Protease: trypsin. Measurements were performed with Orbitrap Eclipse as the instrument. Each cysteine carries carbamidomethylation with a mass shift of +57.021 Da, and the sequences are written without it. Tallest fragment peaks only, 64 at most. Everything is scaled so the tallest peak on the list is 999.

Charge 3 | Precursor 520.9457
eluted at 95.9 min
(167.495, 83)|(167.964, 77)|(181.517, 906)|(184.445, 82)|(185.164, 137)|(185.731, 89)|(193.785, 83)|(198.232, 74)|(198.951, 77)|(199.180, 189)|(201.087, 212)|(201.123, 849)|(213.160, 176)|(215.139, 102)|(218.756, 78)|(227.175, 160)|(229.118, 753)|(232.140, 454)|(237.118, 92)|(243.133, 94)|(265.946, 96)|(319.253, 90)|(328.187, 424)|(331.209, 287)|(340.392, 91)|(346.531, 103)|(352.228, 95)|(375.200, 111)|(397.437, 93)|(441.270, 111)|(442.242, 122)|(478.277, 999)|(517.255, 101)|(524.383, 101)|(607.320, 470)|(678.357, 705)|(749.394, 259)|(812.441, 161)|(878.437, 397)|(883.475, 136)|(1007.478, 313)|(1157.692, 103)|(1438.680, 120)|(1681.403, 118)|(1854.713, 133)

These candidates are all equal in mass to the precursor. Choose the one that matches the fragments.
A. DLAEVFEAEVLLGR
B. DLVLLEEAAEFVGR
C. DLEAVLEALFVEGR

Candidate B.

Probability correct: 0.99
Peaks accounted for: 185.164 is int. LV-CO, 199.180 is int. LL-CO, 201.087 is int. EA, 201.123 is a2+, 213.160 is int. LV, 215.139 is int. LE-CO, 227.175 is int. LL, 229.118 is b2+, 232.140 is y2+, 243.133 is int. LE, 328.187 is b3+, 331.209 is y3+, 375.200 is y7++, 441.270 is b4+, 478.277 is y4+, 607.320 is y5+, 678.357 is y6+, 749.394 is y7+, 812.441 is b7+, 878.437 is y8+, 883.475 is b8+, 1007.478 is y9+